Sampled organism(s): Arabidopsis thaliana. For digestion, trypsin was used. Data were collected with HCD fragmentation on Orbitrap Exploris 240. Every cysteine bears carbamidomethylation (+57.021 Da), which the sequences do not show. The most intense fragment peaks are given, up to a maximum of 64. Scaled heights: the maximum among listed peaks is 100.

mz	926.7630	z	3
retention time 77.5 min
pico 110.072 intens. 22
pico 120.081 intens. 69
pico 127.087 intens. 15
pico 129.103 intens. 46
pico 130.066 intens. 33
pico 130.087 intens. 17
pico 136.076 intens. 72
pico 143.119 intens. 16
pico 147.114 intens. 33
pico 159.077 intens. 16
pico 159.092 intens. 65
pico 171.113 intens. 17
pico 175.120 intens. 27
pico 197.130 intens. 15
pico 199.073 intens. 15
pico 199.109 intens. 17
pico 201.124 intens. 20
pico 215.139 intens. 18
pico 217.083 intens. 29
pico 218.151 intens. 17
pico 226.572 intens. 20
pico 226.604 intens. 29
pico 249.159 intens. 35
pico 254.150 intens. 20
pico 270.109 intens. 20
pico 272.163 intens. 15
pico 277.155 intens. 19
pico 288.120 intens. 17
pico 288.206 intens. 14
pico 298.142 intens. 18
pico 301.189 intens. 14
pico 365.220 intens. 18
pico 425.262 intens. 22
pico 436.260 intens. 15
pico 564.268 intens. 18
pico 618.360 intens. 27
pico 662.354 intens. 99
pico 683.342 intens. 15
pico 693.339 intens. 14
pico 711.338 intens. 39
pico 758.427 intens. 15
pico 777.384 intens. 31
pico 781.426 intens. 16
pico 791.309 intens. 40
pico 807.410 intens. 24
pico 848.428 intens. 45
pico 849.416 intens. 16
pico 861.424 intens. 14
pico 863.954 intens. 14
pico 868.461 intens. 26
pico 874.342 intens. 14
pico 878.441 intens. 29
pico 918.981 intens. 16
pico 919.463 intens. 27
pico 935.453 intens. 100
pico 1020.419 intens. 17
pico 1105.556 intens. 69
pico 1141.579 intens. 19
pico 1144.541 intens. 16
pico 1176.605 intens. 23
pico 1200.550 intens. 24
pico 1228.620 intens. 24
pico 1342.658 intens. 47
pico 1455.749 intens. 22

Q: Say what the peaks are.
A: 147.114 = y1 +K, 218.151 = y2 +A, 365.220 = y3 +F, 436.260 = y4 +A, 662.354 = y6 +PE, 777.384 = y7 +D, 848.428 = y8 +A, 935.453 = y9 +S, 1105.556 = y11 +GL, 1176.605 = y12 +A, 277.155 = b2 +YL, 564.268 = b5 +TGE, 711.338 = b6 +F, 129.103 = y1-H2O, 130.087 = y1-NH3, 201.124 = y2-NH3, 249.159 = a2, 683.342 = a6, 143.119 = GL-CO internal, 159.077 = TG internal, 171.113 = GL internal, 197.130 = LT-H2O internal, 199.073 = DT-H2O internal, 215.139 = LT internal, 217.083 = DT internal, 254.150 = LTG-H2O internal, 270.109 = PGD internal, 272.163 = LTG internal, 288.120 = TGE internal, 298.142 = PEA internal, 120.081 = immonium F, 136.076 = immonium Y, 159.092 = immonium W

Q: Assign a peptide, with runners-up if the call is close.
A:
#1 YLTGEFPGDYGWDTAGLSADPEAFAK, 99%

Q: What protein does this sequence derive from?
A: Chlorophyll a-b binding protein 3, chloroplastic (LHCB3, Q9S7M0), residues 66 to 91.

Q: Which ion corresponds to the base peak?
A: m/z 935.453, ion y9, the last 9 residues (SADPEAFAK), charge 1+.

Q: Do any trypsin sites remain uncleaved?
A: No missed cleavages.